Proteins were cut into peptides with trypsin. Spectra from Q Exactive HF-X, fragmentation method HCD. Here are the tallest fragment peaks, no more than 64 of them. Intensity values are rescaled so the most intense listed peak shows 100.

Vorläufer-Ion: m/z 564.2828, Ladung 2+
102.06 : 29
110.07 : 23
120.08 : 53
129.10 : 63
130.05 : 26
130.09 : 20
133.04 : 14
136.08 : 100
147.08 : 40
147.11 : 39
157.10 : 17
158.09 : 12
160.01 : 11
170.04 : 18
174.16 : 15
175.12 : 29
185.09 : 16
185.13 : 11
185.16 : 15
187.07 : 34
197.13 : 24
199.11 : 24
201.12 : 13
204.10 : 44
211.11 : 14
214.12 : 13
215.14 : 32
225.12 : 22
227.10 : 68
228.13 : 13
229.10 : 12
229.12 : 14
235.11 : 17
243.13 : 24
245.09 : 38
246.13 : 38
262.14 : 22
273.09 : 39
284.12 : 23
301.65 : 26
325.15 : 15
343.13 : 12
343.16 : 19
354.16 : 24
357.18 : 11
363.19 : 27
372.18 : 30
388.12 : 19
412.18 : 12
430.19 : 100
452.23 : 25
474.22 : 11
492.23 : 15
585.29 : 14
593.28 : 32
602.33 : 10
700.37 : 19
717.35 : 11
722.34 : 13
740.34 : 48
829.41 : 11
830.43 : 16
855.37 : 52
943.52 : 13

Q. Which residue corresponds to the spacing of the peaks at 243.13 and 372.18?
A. The interval measures 129.05 and matches glutamate (E), residue mass 129.04.

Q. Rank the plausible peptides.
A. EIEVNIPEGQ, very strong, 99%

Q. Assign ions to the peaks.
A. 430.19 = y4 | 204.10 = y2 | 147.08 = y1 | 187.07 = y2-NH3 | 215.14 = a2 | 372.18 = b3 | 102.06 = a1 | 130.05 = y1-NH3 | 354.16 = b3-H2O | 243.13 = b2 | 284.12 = internal PEG | 225.12 = b2-H2O | 343.16 = internal EVN | 325.15 = internal EVN-H2O | 585.29 = b5 | 412.18 = y4-H2O

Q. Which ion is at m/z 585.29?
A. That peak, m/z 585.29, is b5: the first 5 residues (EIEVN), charge 1+.